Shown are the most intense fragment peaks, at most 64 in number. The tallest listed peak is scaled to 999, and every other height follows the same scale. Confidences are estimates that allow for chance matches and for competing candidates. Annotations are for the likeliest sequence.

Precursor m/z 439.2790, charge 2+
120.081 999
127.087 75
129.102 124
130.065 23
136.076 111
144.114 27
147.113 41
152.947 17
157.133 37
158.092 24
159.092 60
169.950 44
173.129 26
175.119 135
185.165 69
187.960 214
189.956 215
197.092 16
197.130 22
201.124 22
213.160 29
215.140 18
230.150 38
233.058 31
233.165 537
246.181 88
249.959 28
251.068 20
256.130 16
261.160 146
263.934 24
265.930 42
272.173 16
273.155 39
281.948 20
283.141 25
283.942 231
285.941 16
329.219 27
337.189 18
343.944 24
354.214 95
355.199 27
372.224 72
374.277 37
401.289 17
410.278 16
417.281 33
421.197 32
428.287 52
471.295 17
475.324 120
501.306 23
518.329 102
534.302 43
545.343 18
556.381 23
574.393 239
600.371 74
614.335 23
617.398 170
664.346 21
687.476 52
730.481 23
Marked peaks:
147.113 → y_1
246.181 → y_2
417.281 → y_3
518.329 → y_4
617.398 → y_5
730.481 → y_6
261.160 → b_2
129.102 → y_1-H2O
501.306 → y_4-NH3
600.371 → y_5-NH3
233.165 → a_2
173.129 → VT-CO internal
185.165 → LV-CO internal
201.124 → VT internal
213.160 → LV internal
273.155 → TK[+43.0058] internal
354.214 → VTK[+43.0058]-H2O internal
372.224 → VTK[+43.0058] internal
471.295 → VTK[+43.0058]V internal
120.081 → immonium F
Candidate: FLVTK[+43.0058]VK
Chance of being right: 90%
Mods: carbamylation on K5; Backbone bonds with an ion: 6 of 6; Protein match: 60S ribosomal protein L6 (PTSG_06249, F2UCD2); Location: 211-217; Species: Salpingoeca rosetta; Precursor neutral mass: 876.543 Da

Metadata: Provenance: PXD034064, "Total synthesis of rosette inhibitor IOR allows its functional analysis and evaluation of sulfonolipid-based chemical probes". Digested with trypsin.